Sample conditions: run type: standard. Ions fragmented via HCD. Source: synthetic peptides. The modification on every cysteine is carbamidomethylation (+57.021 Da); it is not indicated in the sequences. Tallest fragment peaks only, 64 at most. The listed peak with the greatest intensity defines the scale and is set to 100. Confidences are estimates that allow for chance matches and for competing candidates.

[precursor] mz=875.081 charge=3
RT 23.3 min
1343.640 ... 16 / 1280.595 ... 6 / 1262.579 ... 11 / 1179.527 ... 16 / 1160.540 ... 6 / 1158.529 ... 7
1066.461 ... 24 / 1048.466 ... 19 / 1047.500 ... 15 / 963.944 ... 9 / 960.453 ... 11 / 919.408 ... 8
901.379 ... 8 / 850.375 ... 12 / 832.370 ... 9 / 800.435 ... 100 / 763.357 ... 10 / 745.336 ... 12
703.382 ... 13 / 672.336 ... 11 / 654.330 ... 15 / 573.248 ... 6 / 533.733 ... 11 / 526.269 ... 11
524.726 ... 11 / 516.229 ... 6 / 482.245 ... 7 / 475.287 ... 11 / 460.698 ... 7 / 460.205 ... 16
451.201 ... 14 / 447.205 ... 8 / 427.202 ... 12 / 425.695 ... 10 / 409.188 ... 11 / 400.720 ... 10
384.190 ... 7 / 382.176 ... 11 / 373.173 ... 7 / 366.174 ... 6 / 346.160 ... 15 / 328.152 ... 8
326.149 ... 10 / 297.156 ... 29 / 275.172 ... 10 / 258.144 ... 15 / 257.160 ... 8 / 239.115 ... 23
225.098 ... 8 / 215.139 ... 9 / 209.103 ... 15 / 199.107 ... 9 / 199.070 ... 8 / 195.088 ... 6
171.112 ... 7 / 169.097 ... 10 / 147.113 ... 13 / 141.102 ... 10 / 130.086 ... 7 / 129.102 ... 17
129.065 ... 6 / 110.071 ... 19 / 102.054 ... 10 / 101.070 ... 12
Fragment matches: 147.113 = y1 +K, 275.172 = y2 +Q, 475.287 = y4 +TV, 703.382 = y6 +PM, 800.435 = y7 +P, 400.720 = y7^2, 960.453 = y8 +C, 1047.500 = y9 +S, 1343.640 = y12 +PAQ, 672.336 = y12^2, 209.103 = b2 +AH, 346.160 = b3 +H, 447.205 = b4 +T, 763.357 = b8, 382.176 = b8^2, 850.375 = b9 +S, 425.695 = b9^2, 1066.461 = b11 +SE, 533.733 = b11^2, 1179.527 = b12 +I, 1280.595 = b13 +T, 129.102 = y1-18, 130.086 = y1-17, 257.160 = y2-18, 258.144 = y2-17, 1158.529 = y10-17, 328.152 = b3-18, 573.248 = b6-18, 745.336 = b8-18, 373.173 = b8-18^2, 832.370 = b9-18, 919.408 = b10-18, 460.205 = b10-18^2, 524.726 = b11-18^2, 1262.579 = b13-18, 141.102 = internal-PA-28, 169.097 = internal-PA, 171.112 = internal-TP-28, 199.107 = internal-TP, 215.139 = internal-IT, 239.115 = internal-HT, 297.156 = internal-PAQ, 384.190 = internal-PAQS, 427.202 = internal-PPMT, 526.269 = internal-PPMTV, 654.330 = internal-PPMTVQ, 101.070 = imm Q, 102.054 = imm E, 110.071 = imm H
Peptide matches:
1) AHHTGSTASSEITPAQSCPPMTVQK - near certain
Mods: only the fixed ones
Calculated mass: 2622.2166 Da
Backbone bonds with an ion: 15 of 24
Neutral mass: 2622.221 Da
Order not fixed by the main ion series: A1-H2, G5-A8, S10-E11, P14-Q16, P20-M21, T22-V23